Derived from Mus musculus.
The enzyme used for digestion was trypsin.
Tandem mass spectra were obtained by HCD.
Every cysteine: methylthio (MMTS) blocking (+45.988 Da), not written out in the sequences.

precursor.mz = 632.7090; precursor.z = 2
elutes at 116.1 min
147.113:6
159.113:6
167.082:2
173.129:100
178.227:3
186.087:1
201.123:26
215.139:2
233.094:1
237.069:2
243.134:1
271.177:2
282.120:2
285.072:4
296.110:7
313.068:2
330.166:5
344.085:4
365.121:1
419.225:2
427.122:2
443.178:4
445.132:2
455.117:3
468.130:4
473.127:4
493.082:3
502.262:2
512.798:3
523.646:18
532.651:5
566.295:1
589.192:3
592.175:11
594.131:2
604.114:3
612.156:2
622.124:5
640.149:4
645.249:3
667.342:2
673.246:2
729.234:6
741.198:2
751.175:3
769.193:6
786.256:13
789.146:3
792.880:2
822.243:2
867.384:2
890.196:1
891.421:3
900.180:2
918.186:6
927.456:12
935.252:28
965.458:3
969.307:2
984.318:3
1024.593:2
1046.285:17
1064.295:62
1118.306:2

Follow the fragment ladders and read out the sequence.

Converting the precursor at m/z 632.7090 (2+) to neutral mass gives 1263.403 Da.

y series, read from the C-terminus, starting from water plus a proton (19.018):
y1 147.113: +128.095 = K
y2 296.110: +148.997 = C(+45.99)
y3 443.178: +147.068 = F
y4 592.175: +148.997 = C(+45.99)
y5 729.234: +137.059 = H
y6 786.256: +57.022 = G
y7 935.252: +148.996 = C(+45.99)
y8 1064.295: +129.043 = E
Going from the last y ion to the whole peptide (MH+): 200.12 = possibly L/I + S, or T + V

b series, N-terminal residue first, counted from a proton (1.007):
b2 201.123: +200.116 = possibly L/I + S, or T + V
b3 330.166: +129.043 = E
b 673.246: +343.080 = an unresolved gap
b 822.243: +148.997 = C(+45.99)
b 969.307: +147.064 = F
b 1118.306: +148.999 = C(+45.99)
What is left from the last b ion to MH+ less water: 128.09 = K

So far the sequence reads {200.116}ECGHCFCK, with masses in place of the unread parts.

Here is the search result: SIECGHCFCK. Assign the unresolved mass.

200.116 Da is SI, whose residues add up to 200.116.
Total: 1263.404 Da calculated, 1263.403 Da from the precursor.

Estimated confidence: secure, 99%
Fragment ions: y1 = 147.113; a2 = 173.129; b2 = 201.123; internal IE-CO = 215.139; internal IE = 243.134; y2 = 296.110; b3 = 330.166; internal CGH = 344.085; y5++ = 365.121; y3 = 443.178; y7++ = 468.130; internal ECGH = 473.127; internal CGHC = 493.082; y8-H2O++ = 523.646; y8++ = 532.651; y9++ = 589.192; y4 = 592.175; a6 = 645.249; b6 = 673.246; y5 = 729.234; y6 = 786.256; b7 = 822.243; y7 = 935.252; b8 = 969.307; y8-H2O = 1046.285; y8 = 1064.295; b9 = 1118.306